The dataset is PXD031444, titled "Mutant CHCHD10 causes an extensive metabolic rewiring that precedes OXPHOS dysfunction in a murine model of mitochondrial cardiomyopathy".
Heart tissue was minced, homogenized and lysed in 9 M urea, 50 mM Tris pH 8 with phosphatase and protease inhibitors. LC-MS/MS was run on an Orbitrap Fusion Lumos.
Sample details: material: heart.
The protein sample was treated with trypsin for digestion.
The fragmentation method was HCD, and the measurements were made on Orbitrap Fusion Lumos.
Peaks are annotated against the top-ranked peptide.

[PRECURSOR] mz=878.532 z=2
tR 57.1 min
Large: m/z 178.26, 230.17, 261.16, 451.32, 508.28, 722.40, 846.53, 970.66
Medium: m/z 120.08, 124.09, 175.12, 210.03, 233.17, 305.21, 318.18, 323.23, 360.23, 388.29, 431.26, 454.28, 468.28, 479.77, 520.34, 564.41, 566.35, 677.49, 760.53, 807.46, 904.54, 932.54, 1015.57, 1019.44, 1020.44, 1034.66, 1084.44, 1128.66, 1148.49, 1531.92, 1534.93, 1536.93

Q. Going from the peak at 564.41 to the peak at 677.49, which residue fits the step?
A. The gap comes to 113.08. The residue that fits is leucine or isoleucine (L/I), residue mass 113.08.

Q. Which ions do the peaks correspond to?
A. y1 +K(tmtpro) = 451.32, y2 +L = 564.41, y3 +L = 677.49, y6 +PIM(ox) = 1034.66, b2 +SK(tmtpro) = 520.34, b4 +SD = 722.40, b6 +PI = 932.54, y4-CH4SO = 760.53, y6-CH4SO = 970.66, y7-H2O++ = 566.35, b7-CH4SO = 1015.57, b8-CH4SO = 1128.66, a6 = 904.54, precursor-CH4SO++ = 846.53, tag ion = 305.21

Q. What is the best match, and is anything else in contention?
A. SK(tmtpro)SDPIM(ox)LLK(tmtpro)
Match confidence: almost certain
Could also be: nothing close